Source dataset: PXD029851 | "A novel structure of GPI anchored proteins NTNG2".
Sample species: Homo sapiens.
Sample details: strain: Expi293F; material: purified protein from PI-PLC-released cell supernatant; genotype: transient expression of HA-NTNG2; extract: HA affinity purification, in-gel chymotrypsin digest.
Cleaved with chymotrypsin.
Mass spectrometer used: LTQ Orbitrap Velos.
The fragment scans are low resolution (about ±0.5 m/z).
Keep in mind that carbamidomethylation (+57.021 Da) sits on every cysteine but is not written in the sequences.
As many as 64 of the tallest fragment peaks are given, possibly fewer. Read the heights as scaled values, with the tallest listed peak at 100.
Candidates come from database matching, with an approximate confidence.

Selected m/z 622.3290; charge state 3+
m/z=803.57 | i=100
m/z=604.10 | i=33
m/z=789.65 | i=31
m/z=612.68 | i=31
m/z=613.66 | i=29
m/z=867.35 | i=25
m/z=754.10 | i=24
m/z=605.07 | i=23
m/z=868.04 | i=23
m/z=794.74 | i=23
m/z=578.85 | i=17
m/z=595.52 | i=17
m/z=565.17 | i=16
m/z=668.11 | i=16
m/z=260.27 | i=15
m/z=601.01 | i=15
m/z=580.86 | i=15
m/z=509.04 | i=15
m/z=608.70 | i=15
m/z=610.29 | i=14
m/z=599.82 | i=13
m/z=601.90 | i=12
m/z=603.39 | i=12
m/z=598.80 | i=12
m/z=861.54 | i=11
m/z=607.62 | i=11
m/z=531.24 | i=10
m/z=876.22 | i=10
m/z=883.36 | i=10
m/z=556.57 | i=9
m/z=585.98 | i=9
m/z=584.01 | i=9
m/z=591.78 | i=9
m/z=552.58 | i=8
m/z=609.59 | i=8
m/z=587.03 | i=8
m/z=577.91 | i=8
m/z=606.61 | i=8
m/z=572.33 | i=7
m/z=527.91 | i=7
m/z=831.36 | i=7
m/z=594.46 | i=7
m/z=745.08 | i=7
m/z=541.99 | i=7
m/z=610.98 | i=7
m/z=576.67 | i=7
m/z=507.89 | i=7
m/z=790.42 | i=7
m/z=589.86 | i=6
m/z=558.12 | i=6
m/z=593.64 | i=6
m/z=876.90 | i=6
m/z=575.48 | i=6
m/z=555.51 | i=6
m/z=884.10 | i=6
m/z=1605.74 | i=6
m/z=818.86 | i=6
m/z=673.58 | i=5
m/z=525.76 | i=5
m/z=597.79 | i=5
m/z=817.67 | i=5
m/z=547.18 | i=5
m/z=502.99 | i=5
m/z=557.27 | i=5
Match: GFSEVELVQM(+15.99)VVDGVKL (confidence 0.99)
Formula: C83H137N19O27S; Share of listed intensity explained: 31%; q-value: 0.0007; From protein: Creatine kinase B-type (CKB, P12277); Position in protein: 343-359; Observed mass: 1863.965 Da; Residues the ladder does not order: G1-V5, Q9-V12, D13-G14
Assignments: 260.27 [y2], 502.99 [y9^2], 531.24 [y5], 552.58 [y10^2], 599.82 [y11-H2O^2], 608.70 [y11^2], 668.11 [b12^2], 673.58 [y12^2], 745.08 [b14-H2O^2], 754.10 [b14^2], 803.57 [b15^2], 861.54 [b8], 867.35 [b16^2], 1605.74 [b15]